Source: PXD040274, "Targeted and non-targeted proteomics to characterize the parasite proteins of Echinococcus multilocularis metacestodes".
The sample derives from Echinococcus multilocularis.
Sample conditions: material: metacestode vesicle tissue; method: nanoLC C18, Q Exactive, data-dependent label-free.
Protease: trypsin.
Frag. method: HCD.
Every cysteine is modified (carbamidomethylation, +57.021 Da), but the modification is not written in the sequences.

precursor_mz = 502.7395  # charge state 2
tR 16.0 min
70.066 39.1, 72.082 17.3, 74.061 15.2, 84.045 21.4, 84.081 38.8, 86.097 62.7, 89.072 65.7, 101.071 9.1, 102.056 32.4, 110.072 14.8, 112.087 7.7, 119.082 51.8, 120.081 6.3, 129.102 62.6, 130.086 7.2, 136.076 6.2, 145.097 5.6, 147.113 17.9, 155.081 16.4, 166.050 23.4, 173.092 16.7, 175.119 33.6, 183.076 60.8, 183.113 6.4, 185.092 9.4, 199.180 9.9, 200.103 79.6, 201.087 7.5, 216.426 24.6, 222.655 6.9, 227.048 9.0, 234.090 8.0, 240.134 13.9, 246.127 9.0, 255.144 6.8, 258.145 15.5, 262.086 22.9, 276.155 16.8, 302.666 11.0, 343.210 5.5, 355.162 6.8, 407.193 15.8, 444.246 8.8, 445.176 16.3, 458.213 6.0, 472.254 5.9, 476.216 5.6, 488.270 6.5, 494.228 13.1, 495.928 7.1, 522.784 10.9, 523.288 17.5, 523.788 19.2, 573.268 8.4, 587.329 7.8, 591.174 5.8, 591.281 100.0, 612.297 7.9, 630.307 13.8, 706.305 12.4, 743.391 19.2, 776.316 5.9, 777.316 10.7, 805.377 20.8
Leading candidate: AQVDPSMEK
Confidence in the match: 99%
Mods: none
Molecular formula: C41H69N11O16S
Error: +0.0 ppm
Explained intensity: 49%
Bonds covered: 7 of 8
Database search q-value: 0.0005
Protein match: Actin (EmuJ_000916000, A0A068YDZ6)
Location: 229-237
Organism: Echinococcus multilocularis
Order not shown by the fragments: A1-Q2
Fragment assignments:
70.066: Imm-P
72.082: Imm-V
84.045: Imm-E-H2O
84.081: Imm-K-NH3
101.071: Imm-Q
102.056: Imm-E
129.102: y1-H2O+
130.086: y1-NH3+
147.113: y1+
183.076: b2-NH3+
200.103: b2+
258.145: y2-H2O+
276.155: y2+
407.193: y3+
445.176: internal PSME
458.213: y8-H2O++
476.216: y4-H2O+
494.228: y4+
573.268: y5-H2O+
591.281: y5+
706.305: y6+
805.377: y7+